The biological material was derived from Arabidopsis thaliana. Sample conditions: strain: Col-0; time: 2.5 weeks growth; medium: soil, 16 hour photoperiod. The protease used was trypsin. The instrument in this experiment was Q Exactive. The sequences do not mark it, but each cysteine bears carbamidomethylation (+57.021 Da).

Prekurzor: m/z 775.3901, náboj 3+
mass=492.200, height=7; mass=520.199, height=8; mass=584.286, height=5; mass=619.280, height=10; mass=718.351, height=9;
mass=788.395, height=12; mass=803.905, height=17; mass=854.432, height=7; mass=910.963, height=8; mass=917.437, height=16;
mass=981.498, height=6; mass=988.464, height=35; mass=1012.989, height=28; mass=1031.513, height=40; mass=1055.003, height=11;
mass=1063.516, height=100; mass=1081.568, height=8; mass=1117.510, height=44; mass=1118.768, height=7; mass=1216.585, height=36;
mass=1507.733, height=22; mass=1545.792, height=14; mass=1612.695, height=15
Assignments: y8 at 788.395; y9 at 917.437; y10 at 988.464; y11 at 1117.510; y12 at 1216.585; y14 at 1507.733; y15++ at 803.905; y17++ at 910.963; y19++ at 1012.989; y20++ at 1063.516; b6 at 619.280; b7 at 718.351; b16++ at 854.432; y20-CH4SO++ at 1031.513; y20-NH3++ at 1055.003
Candidates:
1. VVTGM[Oxidation]DVVYKVEAEGNQSGTPK: secure, 99%
Modifications: oxidation on M5 | Molecular formula: C99H162N26O36S | Monoisotopic mass: 2323.1366 Da | Precursor error: +5.1 ppm | Matched intensity: 85% | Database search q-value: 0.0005 | Protein: Peptidyl-prolyl cis-trans isomerase CYP20-1 (CYP20-1, Q9SP02)